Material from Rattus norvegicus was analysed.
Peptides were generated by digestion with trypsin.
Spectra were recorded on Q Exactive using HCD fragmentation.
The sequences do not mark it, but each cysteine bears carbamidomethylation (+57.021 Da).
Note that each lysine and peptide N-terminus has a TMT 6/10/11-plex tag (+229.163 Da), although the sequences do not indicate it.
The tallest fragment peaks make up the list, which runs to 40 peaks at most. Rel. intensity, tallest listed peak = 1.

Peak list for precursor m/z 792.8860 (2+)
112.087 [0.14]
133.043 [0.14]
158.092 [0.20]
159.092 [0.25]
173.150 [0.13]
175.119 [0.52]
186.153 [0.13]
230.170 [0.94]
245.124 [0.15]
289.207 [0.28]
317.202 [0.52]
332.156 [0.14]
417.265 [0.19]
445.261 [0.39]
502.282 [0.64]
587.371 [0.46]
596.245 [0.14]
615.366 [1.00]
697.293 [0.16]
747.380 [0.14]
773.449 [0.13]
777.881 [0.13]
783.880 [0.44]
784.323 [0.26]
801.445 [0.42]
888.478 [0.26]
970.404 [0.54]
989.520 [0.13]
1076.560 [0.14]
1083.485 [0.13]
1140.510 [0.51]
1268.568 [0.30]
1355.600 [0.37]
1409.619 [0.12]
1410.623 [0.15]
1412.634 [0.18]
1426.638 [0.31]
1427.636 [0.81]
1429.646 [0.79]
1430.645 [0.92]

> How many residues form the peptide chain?
12 residues in total.

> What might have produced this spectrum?
SQGIWSTSCSSR (confidence 0.99)

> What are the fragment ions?
615.37 b4 | 230.17 tag ion | 502.28 b3 | 970.40 y8 | 317.20 b1 | 175.12 y1 | 1140.51 y10 | 587.37 a4 | 783.88 precursor-18^2 | 801.45 b5 | 445.26 b2 | 1268.57 y11 | 289.21 a1 | 888.48 b6 | 784.32 y7 | 159.09 imm. W | 158.09 y1-17 | 417.27 a2 | 697.29 y6 | 245.12 y2-17 | 596.25 y5 | 1076.56 b8 | 133.04 imm. C(cam) | 332.16 y3-17 | 112.09 imm. R-17 | 989.52 b7 | 1083.49 y9 | 773.45 a5